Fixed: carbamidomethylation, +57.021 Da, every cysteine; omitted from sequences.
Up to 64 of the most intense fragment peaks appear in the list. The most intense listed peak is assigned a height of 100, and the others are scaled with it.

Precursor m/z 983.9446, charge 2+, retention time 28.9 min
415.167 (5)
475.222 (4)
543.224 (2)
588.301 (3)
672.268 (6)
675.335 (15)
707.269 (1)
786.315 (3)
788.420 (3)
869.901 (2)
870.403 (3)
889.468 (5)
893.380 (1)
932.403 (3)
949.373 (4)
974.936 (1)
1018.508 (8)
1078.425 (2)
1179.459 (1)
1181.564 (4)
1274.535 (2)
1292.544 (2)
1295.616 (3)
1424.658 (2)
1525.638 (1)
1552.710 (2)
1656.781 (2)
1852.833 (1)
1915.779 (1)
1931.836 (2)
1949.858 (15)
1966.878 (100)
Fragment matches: precursor (1966.878) | y6 (675.335) | y9 (1018.508) | b5 (672.268) | y8 (889.468) | b3 (415.167) | b7 (949.373) | y10 (1181.564) | y4 (475.222) | y7 (788.420) | y5 (588.301) | y14^2+i (870.403) | y11 (1295.616) | b6 (786.315) | y13 (1552.710) | b4 (543.224) | b10 (1292.544) | b8 (1078.425) | y12 (1424.658) | y14^2 (869.901) | b10-H2O (1274.535) | y15 (1852.833) | precursor-H2O^2 (974.936) | b9 (1179.459)
Leading candidate: NNWQENYETLSLQDGR
Reliability: 0.99
Elemental formula: C83H123N25O31; Precursor mass error: -3.6 ppm; Intensity explained: 87%; Cleavages seen: 12 of 15; Protein match: WSC domain-containing protein (PDIGIT_LOCUS10898, A0A9W4UP33); Species: Periconia digitata; Residues whose order the peaks leave open: Q13-R16

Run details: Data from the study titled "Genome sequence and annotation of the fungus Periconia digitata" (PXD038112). Material from Periconia digitata was analysed. The sample was digested using trypsin. Data were collected on timsTOF Pro.